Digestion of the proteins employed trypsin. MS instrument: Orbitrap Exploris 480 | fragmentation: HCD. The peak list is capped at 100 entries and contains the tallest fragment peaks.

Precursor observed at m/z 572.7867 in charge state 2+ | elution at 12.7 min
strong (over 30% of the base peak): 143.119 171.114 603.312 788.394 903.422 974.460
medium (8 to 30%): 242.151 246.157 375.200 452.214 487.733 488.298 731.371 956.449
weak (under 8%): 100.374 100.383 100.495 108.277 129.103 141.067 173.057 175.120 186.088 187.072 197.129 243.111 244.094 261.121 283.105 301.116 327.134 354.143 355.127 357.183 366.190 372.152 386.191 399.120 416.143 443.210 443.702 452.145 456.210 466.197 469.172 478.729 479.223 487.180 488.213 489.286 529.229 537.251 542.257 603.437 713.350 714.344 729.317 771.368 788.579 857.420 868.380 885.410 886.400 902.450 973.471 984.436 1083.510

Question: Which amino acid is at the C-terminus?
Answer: Arginine (R)

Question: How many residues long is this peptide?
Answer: Residue count: 11.

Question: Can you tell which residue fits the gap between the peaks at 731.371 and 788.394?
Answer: Subtraction gives 57.023, which matches the residue mass of glycine (G) (57.021).

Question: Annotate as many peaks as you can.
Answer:
| m/z | ion |
|---|---|
| 175.120 | y1 |
| 246.157 | y2 |
| 375.200 | y3 |
| 603.312 | y5 |
| 731.371 | y6 |
| 366.190 | y6++ |
| 788.394 | y7 |
| 903.422 | y8 |
| 452.214 | y8++ |
| 974.460 | y9 |
| 487.733 | y9++ |
| 171.114 | b2 |
| 242.151 | b3 |
| 542.257 | b6 |
| 714.344 | y6-NH3 |
| 771.368 | y7-NH3 |
| 386.191 | y7-NH3++ |
| 885.410 | y8-H2O |
| 886.400 | y8-NH3 |
| 443.210 | y8-H2O++ |
| 443.702 | y8-NH3++ |
| 956.449 | y9-H2O |
| 478.729 | y9-H2O++ |
| 479.223 | y9-NH3++ |
| 143.119 | a2 |
| 173.057 | int N[Deamidated]G |
| 186.088 | int GQ |
| 187.072 | int AN[Deamidated] |
| 244.094 | int QD |
| 301.116 | int N[Deamidated]GQ |
| 372.152 | int AN[Deamidated]GQ |
| 416.143 | int N[Deamidated]GQD |

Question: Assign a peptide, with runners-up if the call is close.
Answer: AVAN[Deamidated]GQDIEAR (0.99)

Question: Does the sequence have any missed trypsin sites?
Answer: No, none.